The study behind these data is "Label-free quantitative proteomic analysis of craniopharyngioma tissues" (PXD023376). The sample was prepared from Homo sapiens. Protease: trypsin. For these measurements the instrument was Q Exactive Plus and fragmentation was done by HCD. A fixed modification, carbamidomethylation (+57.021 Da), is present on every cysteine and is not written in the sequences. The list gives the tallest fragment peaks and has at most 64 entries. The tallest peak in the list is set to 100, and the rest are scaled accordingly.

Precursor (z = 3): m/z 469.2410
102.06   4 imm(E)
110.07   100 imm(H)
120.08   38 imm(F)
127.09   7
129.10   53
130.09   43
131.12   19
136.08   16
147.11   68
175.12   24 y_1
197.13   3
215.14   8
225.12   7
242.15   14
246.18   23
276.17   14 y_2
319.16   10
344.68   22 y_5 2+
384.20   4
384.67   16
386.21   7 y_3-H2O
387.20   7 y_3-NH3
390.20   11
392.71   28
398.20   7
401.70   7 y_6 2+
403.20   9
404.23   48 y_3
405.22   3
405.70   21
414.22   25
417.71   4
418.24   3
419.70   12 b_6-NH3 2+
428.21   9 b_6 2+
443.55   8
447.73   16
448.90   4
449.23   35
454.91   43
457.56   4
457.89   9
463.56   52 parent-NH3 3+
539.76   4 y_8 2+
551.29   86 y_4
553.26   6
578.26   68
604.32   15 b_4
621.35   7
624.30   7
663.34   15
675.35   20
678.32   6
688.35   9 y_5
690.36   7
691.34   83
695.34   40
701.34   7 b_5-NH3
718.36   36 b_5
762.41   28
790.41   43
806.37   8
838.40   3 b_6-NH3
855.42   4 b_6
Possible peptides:
1. K[Carbamyl]RFENHFQTR (about even, 50%)
2. none of these (about even, 50%)
Precursor neutral mass: 1404.701 Da